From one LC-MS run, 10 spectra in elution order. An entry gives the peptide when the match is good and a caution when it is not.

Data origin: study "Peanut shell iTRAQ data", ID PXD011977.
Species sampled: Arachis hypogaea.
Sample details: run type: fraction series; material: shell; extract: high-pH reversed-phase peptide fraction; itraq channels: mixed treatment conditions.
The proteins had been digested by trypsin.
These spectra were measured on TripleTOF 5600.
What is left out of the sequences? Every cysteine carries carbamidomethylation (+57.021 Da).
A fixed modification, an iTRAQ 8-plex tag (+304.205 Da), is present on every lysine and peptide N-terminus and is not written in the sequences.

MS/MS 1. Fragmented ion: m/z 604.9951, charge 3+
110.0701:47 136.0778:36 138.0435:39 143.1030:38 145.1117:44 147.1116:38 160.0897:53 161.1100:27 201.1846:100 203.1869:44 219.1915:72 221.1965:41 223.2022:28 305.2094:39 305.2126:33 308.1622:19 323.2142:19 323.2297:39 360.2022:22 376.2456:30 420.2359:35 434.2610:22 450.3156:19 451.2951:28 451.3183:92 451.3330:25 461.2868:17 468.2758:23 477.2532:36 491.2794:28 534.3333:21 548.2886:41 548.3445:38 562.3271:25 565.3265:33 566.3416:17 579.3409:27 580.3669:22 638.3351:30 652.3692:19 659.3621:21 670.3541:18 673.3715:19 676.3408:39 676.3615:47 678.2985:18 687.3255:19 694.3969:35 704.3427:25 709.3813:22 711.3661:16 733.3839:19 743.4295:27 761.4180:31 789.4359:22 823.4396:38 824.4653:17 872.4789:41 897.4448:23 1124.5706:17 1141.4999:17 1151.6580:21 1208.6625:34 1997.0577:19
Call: DGAQLTVEDQK at M+1
Confidence: firm, 98%
Marked peaks:
* 305.21 = cleaved tag
* 420.24 = b1
* 451.32 = y1
* 477.25 = b2
* 548.29 = b3
* 659.36 = y9-H2O(2+)
* 676.36 = b4
* 694.40 = y3
* 789.44 = b5
* 823.44 = y4
* 872.48 = b6-H2O

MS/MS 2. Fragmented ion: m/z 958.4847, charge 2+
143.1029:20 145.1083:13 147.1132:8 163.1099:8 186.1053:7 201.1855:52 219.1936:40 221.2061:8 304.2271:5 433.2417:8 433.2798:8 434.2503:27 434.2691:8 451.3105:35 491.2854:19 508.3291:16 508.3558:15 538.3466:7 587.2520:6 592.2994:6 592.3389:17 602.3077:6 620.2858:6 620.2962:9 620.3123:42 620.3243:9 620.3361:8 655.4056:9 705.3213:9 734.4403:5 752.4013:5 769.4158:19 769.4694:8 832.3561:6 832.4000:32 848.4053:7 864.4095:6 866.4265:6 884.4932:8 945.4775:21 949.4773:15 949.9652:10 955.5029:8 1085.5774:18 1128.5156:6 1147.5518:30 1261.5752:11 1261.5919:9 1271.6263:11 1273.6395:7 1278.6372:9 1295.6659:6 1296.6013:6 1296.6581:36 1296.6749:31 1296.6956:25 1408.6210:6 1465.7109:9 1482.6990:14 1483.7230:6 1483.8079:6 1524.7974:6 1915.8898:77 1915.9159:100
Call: EGEPDLSN(+0.98)NFGK
Confidence: good, 85%
Alternative assignments: EGEPDLSNN(+0.98)FGK, speculative, 15%
Marked peaks, taking the likeliest candidate:
* 434.25 = b1
* 451.31 = y1
* 491.29 = b2
* 602.31 = b3-H2O
* 620.32 = b3
* 655.41 = y3
* 832.40 = b5
* 884.49 = y5
* 945.48 = b6
* 949.48 = precursor-H2O(2+)
* 949.97 = precursor-NH3(2+)
* 1147.55 = b8
* 1261.59 = b9
* 1296.67 = y9
* 1465.71 = y11-NH3

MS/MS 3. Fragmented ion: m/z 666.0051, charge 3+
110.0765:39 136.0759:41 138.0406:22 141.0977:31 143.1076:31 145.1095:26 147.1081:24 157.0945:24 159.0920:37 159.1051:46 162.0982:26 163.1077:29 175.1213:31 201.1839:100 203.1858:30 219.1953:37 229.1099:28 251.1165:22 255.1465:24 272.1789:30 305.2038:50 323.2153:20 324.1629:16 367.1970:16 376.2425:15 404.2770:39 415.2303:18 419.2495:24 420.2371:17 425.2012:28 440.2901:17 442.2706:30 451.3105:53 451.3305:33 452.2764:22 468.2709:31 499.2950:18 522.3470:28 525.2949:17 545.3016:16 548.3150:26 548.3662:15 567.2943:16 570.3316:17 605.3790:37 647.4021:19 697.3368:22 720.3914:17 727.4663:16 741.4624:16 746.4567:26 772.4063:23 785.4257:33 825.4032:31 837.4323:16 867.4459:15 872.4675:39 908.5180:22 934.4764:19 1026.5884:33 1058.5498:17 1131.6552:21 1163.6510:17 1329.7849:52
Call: YGGN(+0.98)QLWSGSAAGVAPR
Confidence: good, 95%
Marked peaks:
* 136.08 = immonium Y
* 159.09 = immonium W
* 175.12 = y1
* 255.15 = y2-NH3
* 442.27 = y4
* 468.27 = b1
* 499.30 = y5
* 525.29 = b2
* 570.33 = y6
* 697.34 = b4
* 785.43 = y9
* 825.40 = b5
* 872.47 = y10
* 1058.55 = y11

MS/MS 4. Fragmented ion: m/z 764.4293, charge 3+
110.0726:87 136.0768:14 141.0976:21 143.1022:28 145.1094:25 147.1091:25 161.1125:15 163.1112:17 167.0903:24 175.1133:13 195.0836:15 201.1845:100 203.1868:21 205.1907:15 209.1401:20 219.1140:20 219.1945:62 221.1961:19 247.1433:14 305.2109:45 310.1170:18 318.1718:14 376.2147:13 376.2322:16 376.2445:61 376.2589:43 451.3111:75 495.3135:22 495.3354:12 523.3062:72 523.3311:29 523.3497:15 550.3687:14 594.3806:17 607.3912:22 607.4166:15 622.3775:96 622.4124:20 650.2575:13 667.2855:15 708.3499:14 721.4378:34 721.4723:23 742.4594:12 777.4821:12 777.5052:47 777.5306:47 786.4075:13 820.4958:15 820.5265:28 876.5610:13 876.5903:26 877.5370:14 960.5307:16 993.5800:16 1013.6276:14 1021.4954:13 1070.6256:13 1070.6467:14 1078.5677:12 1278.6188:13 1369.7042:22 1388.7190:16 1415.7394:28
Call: AFVVVGDNN(+0.98)GHVGLGVK
Confidence: fair, 80%
Alternative assignments: AFVVVGDN(+0.98)NGHVGLGVK, speculative, 15%
Marked peaks, taking the likeliest candidate:
* 110.07 = immonium H
* 305.21 = cleaved tag
* 376.24 = b1
* 451.31 = y1
* 495.31 = a2
* 523.31 = b2
* 594.38 = a3
* 607.42 = y3
* 622.38 = b3
* 708.35 = b11(2+)
* 721.44 = b4
* 777.51 = y5
* 786.41 = b13(2+)
* 820.53 = b5
* 876.59 = y6
* 877.54 = b6
* 1013.63 = y7
* 1070.65 = y8
* 1415.74 = b11

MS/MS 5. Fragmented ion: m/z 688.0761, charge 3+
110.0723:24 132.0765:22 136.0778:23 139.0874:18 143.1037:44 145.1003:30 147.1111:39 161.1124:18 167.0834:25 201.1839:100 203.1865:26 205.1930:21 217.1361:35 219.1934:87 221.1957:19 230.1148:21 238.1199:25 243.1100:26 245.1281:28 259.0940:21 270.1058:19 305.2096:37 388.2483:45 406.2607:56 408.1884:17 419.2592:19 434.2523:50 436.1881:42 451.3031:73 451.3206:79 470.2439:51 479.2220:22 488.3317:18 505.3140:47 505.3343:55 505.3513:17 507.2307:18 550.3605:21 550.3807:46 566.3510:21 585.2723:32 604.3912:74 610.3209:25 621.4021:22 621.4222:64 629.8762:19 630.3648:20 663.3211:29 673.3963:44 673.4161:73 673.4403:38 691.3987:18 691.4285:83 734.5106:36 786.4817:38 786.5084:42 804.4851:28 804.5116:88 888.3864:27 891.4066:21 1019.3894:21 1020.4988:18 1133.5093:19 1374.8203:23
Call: TVVSIPN(+0.98)GPSALAVK
Confidence: good, 90%
Marked peaks:
* 406.26 = b1
* 451.32 = y1
* 505.33 = b2
* 550.38 = y2
* 604.39 = b3
* 621.42 = y3
* 629.88 = y10(2+)
* 673.42 = b4-H2O
* 691.43 = b4
* 734.51 = y4
* 786.51 = b5-H2O
* 804.51 = b5

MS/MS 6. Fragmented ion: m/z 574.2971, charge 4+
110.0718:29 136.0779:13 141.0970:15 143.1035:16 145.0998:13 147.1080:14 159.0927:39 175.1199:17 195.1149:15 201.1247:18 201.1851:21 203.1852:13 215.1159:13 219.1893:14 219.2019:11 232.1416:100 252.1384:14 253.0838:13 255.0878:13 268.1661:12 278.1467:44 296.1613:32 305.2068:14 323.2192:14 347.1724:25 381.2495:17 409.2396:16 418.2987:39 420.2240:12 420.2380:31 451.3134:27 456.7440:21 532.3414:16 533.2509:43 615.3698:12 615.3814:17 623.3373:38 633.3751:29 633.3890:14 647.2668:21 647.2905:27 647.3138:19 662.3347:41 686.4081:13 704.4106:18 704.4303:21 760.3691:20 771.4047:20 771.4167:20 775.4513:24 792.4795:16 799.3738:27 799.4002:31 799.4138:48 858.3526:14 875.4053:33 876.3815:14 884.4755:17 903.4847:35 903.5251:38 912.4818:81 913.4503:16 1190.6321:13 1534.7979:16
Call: N(+0.98)QNHLPPTLVDLNWN(+0.98)GR
Confidence: good, 90%
Alternative assignments: NQN(+0.98)HLPPTLVDLNWN(+0.98)GR, speculative, 5%
Marked peaks, taking the likeliest candidate:
* 110.07 = immonium H
* 159.09 = immonium W
* 175.12 = y1
* 215.12 = y2-NH3
* 232.14 = y2
* 296.16 = internal PPT
* 347.17 = y3
* 420.24 = b1
* 456.74 = b5(2+)
* 533.25 = y4
* 623.34 = internal PPTLVD
* 647.29 = y5
* 662.33 = b3
* 760.37 = y6
* 771.40 = a4
* 799.40 = b4
* 875.41 = y7
* 912.48 = b5
* 1190.63 = b8-NH3
* 1534.80 = b11

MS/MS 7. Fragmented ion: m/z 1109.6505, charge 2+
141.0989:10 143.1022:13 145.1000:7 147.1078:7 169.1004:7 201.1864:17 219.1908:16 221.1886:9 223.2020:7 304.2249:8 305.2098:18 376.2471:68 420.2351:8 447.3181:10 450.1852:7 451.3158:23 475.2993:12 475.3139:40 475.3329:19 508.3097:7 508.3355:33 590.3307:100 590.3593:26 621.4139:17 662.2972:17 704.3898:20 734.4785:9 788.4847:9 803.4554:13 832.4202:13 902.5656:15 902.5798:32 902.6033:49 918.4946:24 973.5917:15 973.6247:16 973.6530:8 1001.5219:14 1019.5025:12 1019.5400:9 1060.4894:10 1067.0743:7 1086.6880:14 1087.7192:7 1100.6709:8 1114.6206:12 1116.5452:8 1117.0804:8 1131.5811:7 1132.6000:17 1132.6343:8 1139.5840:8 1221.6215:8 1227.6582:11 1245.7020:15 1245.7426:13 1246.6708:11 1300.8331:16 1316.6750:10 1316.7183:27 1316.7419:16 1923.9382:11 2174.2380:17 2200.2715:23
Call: AVN(+0.98)NVN(+0.98)TIIAPALIGK
Confidence: good, 95%
Marked peaks:
* 305.21 = cleaved tag
* 376.25 = b1
* 447.32 = a2
* 451.32 = y1
* 475.31 = b2
* 508.34 = y2
* 590.33 = b3
* 621.41 = y3
* 704.39 = b4
* 803.46 = b5
* 902.60 = y6
* 918.49 = b6
* 973.62 = y7
* 1001.52 = b7-H2O
* 1019.54 = b7
* 1100.67 = precursor-H2O(2+)
* 1114.62 = b8-H2O
* 1132.60 = b8
* 1227.66 = b9-H2O
* 1245.70 = b9
* 1300.83 = y10
* 1316.74 = b10

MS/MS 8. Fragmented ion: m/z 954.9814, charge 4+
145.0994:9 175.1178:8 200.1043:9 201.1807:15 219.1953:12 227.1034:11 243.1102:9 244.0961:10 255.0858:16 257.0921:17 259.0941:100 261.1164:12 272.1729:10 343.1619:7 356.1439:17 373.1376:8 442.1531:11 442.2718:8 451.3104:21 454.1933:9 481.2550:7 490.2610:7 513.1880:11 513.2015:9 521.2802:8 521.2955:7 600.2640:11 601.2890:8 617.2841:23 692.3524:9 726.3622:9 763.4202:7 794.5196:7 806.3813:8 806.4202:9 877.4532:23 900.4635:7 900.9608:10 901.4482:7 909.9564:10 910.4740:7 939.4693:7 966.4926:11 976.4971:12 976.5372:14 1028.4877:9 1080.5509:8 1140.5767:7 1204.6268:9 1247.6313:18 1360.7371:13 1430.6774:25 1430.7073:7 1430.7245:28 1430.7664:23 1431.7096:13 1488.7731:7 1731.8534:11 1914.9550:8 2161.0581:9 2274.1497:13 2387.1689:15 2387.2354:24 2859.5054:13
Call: TDSRPSIAN(+0.98)LAGENSIIDNLPEEVVANSYGLPR
Confidence: good, 90%
Marked peaks:
* 175.12 = y1
* 272.17 = y2
* 343.16 = internal IDN
* 356.14 = internal PEE
* 442.27 = y4
* 521.28 = b2
* 806.42 = y7
* 877.45 = y8
* 900.96 = b15-H2O(2+)
* 901.45 = b15-NH3(2+)
* 909.96 = b15(2+)
* 966.49 = b16(2+)
* 976.54 = y9
* 1080.55 = b18(2+)
* 1204.63 = y11
* 1247.63 = b9
* 1360.74 = b10
* 1430.72 = y13
* 1488.77 = b12
* 1731.85 = b14
* 1914.96 = b16-NH3
* 2274.15 = b19
* 2387.24 = b20

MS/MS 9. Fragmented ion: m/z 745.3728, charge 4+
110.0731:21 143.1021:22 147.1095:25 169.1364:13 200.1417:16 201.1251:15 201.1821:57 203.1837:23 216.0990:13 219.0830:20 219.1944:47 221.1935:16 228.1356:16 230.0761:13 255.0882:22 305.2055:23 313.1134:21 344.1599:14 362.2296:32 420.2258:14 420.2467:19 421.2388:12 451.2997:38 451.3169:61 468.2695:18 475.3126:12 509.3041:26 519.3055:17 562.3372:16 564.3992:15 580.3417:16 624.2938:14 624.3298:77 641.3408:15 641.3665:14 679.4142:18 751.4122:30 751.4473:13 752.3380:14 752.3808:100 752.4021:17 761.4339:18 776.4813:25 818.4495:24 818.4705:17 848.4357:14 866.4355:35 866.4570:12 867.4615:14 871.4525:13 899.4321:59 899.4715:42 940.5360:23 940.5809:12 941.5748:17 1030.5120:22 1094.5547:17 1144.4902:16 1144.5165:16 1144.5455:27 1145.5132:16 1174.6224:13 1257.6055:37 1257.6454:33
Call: GFDQFMNLVVDNTVEVN(+0.98)GNEK
Confidence: fair, 80%
Alternative assignments: GFDQFMNLVVDNTVEVNGN(+0.98)EK, speculative, 10%
Marked peaks, taking the likeliest candidate:
* 362.23 = b1
* 451.32 = y1
* 509.30 = b2
* 624.33 = b3
* 751.41 = y4
* 752.38 = b4
* 848.44 = y5-H2O
* 866.46 = y5
* 899.47 = b5
* 1030.51 = b6
* 1094.55 = y7
* 1144.55 = b7
* 1257.61 = b8

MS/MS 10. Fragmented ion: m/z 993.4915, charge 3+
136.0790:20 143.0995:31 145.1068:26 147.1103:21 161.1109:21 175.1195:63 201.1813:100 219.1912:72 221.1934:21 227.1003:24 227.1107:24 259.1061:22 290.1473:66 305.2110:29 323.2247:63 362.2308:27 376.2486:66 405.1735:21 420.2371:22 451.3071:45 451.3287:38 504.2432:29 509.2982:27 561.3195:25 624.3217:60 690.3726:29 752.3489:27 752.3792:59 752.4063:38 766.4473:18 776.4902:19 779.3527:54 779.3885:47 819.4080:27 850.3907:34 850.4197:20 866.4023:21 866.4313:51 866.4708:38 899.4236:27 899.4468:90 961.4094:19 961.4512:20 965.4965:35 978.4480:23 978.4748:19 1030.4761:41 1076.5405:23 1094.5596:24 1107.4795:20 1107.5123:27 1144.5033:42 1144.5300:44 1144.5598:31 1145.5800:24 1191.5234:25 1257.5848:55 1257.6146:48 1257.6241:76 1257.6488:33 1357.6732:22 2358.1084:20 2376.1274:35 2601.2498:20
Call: GFDQFMNLVVDNTVEVNGN(+0.98)EK
Confidence: fair, 70%
Alternative assignments: GFDQFMNLVVDNTVEVN(+0.98)GNEK, speculative, 10%; another sequence or form, speculative, 20%
Marked peaks, taking the likeliest candidate:
* 305.21 = cleaved tag
* 362.23 = b1
* 451.31 = y1
* 509.30 = b2
* 624.32 = b3
* 752.38 = b4
* 752.41 = y4
* 866.43 = y5
* 899.45 = b5
* 965.50 = y6
* 1030.48 = b6
* 1076.54 = y7-H2O
* 1094.56 = y7
* 1144.53 = b7
* 1257.62 = b8